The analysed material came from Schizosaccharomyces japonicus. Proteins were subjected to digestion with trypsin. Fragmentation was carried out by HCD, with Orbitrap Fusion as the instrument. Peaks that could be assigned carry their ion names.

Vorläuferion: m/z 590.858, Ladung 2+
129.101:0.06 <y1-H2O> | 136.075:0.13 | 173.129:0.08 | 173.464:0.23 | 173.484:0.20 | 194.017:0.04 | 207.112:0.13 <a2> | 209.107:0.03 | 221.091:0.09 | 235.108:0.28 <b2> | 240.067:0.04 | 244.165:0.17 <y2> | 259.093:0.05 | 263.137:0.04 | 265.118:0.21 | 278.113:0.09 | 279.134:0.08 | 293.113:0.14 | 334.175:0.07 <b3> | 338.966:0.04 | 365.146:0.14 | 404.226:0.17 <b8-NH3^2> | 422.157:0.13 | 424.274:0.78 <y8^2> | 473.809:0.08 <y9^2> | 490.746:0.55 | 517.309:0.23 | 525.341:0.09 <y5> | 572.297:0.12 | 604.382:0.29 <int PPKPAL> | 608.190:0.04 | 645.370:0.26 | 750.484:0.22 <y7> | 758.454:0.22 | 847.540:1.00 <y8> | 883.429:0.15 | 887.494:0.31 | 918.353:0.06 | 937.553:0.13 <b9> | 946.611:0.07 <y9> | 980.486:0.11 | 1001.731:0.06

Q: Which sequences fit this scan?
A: SFVPPKPALPK
Match confidence: almost certain, 99%

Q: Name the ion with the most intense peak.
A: The peak at m/z 847.540 belongs to y8, i.e. the last 8 residues (PPKPALPK), charge 1+.